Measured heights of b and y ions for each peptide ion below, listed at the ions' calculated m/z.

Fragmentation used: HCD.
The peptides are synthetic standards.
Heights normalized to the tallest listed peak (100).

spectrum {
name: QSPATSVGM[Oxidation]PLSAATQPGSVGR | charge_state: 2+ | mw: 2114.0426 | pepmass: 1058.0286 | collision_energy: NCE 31
m/e RelativeIntensity annotation
175.119 2.0 y(1)
216.098 3.0 b(2)
232.140 8.0 y(2)
313.151 2.0 b(3)
331.209 4.0 y(3)
384.188 4.0 b(4)
418.241 2.0 y(4)
475.262 3.0 y(5)
485.235 3.0 b(5)
572.315 58.0 y(6)
620.836 1.0 y(13)^2+
671.336 2.0 b(7)
700.374 9.0 y(7)
801.421 13.0 y(8)
872.458 16.0 y(9)
875.393 4.0 b(9)
943.496 14.0 y(10)
950.483 18.0 y(20)^2+
1030.528 24.0 y(11)
1143.612 4.0 y(12)
1240.664 100.0 y(13)
1387.700 5.0 y(14)
1444.721 26.0 y(15)
1543.790 6.0 y(16)
1630.822 5.0 y(17)
1731.869 3.0 y(18)
}

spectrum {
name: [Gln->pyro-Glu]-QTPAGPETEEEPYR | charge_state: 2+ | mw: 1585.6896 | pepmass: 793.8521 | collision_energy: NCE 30
m/e RelativeIntensity annotation
175.119 26.0 y(1)
310.140 30.0 b(3)
338.182 6.0 y(2)
381.177 24.0 b(4)
435.235 57.0 y(3)
438.198 19.0 b(5)
564.278 23.0 y(4)
575.257 41.0 y(9)^2+
603.767 22.0 y(10)^2+
664.294 7.0 b(7)
687.812 100.0 y(12)^2+
693.320 28.0 y(5)
822.363 33.0 y(6)
923.411 43.0 y(7)
1052.453 13.0 y(8)
1149.506 56.0 y(9)
1206.527 44.0 y(10)
1277.564 14.0 y(11)
}

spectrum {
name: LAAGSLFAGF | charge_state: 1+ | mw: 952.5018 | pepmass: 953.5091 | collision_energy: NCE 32
m/e RelativeIntensity annotation
166.086 11.5 y(1)
185.128 42.6 b(2)
223.108 32.8 y(2)
256.166 24.6 b(3)
294.145 34.4 y(3)
313.187 22.9 b(4)
400.219 100.0 b(5)
441.213 32.8 y(4)
513.303 52.4 b(6)
660.372 24.6 b(7)
731.409 14.8 b(8)
}

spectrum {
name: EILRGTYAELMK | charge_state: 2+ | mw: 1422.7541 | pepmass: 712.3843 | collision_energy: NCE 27
m/e RelativeIntensity annotation
147.113 48.0 y(1)
243.134 8.0 b(2)
278.153 54.0 y(2)
391.237 26.0 y(3)
452.748 4.0 b(8)^2+
512.319 7.0 b(4)
517.269 26.0 b(9)^2+
520.280 6.0 y(4)
573.811 8.0 b(10)^2+
591.317 5.0 y(5)
647.863 14.0 y(11)^2+
833.452 6.0 b(7)
904.489 15.0 b(8)
912.450 6.0 y(8)
1033.531 100.0 b(9)
1146.615 76.0 b(10)
1277.656 57.0 b(11)
}

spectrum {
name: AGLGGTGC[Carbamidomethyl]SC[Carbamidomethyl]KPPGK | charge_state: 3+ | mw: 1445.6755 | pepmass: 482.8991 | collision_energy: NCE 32
m/e RelativeIntensity annotation
129.066 7.0 b(2)
147.113 5.0 y(1)
204.134 5.0 y(2)
242.150 5.0 b(3)
299.171 2.0 b(4)
301.187 19.0 y(3)
387.202 1.0 y(7)^2+
398.240 65.0 y(4)
467.218 8.0 y(8)^2+
495.728 19.0 y(9)^2+
526.335 8.0 y(5)
546.252 15.0 y(10)^2+
574.763 24.0 y(11)^2+
603.274 100.0 y(12)^2+
659.816 7.0 y(13)^2+
686.365 8.0 y(6)
688.326 12.0 y(14)^2+
773.397 20.0 y(7)
933.428 6.0 y(8)
990.450 9.0 y(9)
}

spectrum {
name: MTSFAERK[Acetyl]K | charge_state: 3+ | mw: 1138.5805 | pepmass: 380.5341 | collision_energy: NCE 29
m/e RelativeIntensity annotation
147.113 9.0 y(1)
233.095 6.0 b(2)
237.163 2.0 y(3)^2+
301.685 3.0 y(4)^2+
317.218 6.0 y(2)
337.203 34.0 y(5)^2+
410.737 69.0 y(6)^2+
454.253 89.0 y(7)^2+
473.319 16.0 y(3)
504.777 72.0 y(8)^2+
602.362 33.0 y(4)
673.399 100.0 y(5)
820.468 44.0 y(6)
907.500 10.0 y(7)
}

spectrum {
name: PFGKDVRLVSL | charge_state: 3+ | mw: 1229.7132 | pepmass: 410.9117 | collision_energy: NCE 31
m/e RelativeIntensity annotation
132.102 100.0 y(1)
219.134 66.0 y(2)
245.128 39.0 b(2)
302.150 15.0 b(3)
400.724 91.0 b(7)^2+
457.266 50.0 b(8)^2+
506.801 44.0 b(9)^2+
545.272 23.0 b(5)
550.317 30.0 b(10)^2+
567.338 14.0 y(10)^2+
587.388 10.0 y(5)
686.456 19.0 y(6)
801.483 25.0 y(7)
913.525 12.0 b(8)
}

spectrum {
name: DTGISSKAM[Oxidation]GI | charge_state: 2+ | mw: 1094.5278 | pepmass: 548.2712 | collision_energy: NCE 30
m/e RelativeIntensity annotation
132.102 7.0 y(1)
189.123 9.0 y(2)
217.082 22.0 b(2)
274.103 27.0 b(3)
336.159 4.0 y(3)
355.181 2.0 y(7)^2+
387.187 9.0 b(4)
407.196 4.0 y(4)
474.219 3.0 b(5)
535.291 6.0 y(5)
622.323 21.0 y(6)
709.355 100.0 y(7)
760.384 3.0 b(8)
822.439 7.0 y(8)
879.460 35.0 y(9)
907.419 5.0 b(9)
}

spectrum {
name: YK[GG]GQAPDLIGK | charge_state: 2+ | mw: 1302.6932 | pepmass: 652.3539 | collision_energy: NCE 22
m/e RelativeIntensity annotation
147.113 3.0 y(1)
204.134 25.0 y(2)
317.218 8.0 y(3)
406.208 44.0 b(2)
430.302 6.0 y(4)
463.230 5.0 b(3)
494.248 2.0 b(8)^2+
545.329 1.0 y(5)
550.790 2.0 b(9)^2+
570.822 18.0 y(10)^2+
591.289 10.0 b(4)
642.382 25.0 y(6)
662.326 18.0 b(5)
713.419 17.0 y(7)
841.478 6.0 y(8)
874.405 6.0 b(7)
898.499 100.0 y(9)
987.489 9.0 b(8)
1100.573 28.0 b(9)
1157.595 3.0 b(10)
}